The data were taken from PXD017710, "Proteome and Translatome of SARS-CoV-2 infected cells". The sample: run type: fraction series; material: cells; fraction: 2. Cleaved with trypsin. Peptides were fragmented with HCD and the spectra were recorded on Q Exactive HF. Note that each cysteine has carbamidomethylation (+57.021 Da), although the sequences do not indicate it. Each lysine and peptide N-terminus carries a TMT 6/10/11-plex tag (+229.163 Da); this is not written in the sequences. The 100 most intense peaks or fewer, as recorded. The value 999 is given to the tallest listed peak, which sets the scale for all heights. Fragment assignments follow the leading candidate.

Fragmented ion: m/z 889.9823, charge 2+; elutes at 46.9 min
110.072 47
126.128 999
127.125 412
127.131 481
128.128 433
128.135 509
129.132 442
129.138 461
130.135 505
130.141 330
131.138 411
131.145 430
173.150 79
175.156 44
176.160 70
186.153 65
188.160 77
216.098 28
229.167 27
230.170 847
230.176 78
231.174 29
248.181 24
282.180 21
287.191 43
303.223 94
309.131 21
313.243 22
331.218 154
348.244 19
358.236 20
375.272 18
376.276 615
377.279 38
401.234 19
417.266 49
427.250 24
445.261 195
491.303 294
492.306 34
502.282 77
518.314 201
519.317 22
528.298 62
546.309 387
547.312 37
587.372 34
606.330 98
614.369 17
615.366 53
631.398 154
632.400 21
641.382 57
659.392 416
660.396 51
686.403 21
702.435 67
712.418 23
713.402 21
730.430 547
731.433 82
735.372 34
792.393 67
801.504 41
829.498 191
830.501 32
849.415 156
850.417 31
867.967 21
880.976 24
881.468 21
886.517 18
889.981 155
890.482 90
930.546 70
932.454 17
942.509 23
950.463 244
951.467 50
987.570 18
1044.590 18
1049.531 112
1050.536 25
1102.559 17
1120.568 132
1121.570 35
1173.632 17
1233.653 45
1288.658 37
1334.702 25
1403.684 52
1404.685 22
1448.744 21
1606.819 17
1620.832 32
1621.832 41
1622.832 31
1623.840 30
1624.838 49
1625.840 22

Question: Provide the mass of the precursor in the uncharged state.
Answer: In daltons, 1777.950, from (m/z − 1.00728) × 2.

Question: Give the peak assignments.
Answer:
- reporter ion, 126.128
- reporter ion, 127.125
- reporter ion, 127.131
- reporter ion, 128.128
- reporter ion, 128.135
- reporter ion, 129.132
- reporter ion, 129.138
- reporter ion, 130.135
- reporter ion, 130.141
- reporter ion, 131.138
- reporter ion, 131.145
- int(NT), 216.098
- whole tag, 230.170
- whole tag iso1, 231.174
- a(1), 303.223
- b(1), 331.218
- y(1), 376.276
- y(1) iso1, 377.279
- a(2), 417.266
- b(2)-H2O, 427.250
- b(2), 445.261
- y(2), 491.303
- y(2) iso1, 492.306
- a(3), 518.314
- a(3) iso1, 519.317
- b(3)-H2O, 528.298
- b(3), 546.309
- b(3) iso1, 547.312
- y(3), 606.330
- a(4), 631.398
- a(4) iso1, 632.400
- b(4)-H2O, 641.382
- b(4), 659.392
- b(4) iso1, 660.396
- a(5), 702.435
- b(5)-H2O, 712.418
- b(5)-NH3, 713.402
- b(5), 730.430
- b(5) iso1, 731.433
- y(4), 735.372
- y(5), 792.393
- a(6), 801.504
- b(6), 829.498
- b(6) iso1, 830.501
- y(6), 849.415
- y(6) iso1, 850.417
- prec-H2O²⁺, 880.976
- prec²⁺, 889.981
- prec²⁺ iso1, 890.482
- b(7), 930.546
- y(7)-H2O, 932.454
- y(7), 950.463
- y(7) iso1, 951.467
- b(8), 987.570
- b(9), 1044.590
- y(8), 1049.531
- y(8) iso1, 1050.536
- y(9)-H2O, 1102.559
- y(9), 1120.568
- y(9) iso1, 1121.570
- b(10), 1173.632
- y(10), 1233.653
- b(11), 1288.658
- y(11), 1334.702
- b(12), 1403.684
- b(12) iso1, 1404.685
- y(12), 1448.744

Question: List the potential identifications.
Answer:
#1 TNTLAVTGGEDDK: 99%

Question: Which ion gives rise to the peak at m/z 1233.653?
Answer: Ion: y(10). m/z: 1233.653. Corresponds to the last 10 residues (LAVTGGEDDK), charge 1+.

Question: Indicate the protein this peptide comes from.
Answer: Angio-associated migratory cell protein (AAMP, Q13685), residues 103 to 115.

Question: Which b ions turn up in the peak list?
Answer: b1, b2, b3, b4, b5, b6, b7, b8, b9, b10, b11 and b12.

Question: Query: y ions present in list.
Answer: y1, y2, y3, y4, y5, y6, y7, y8, y9, y10, y11 and y12.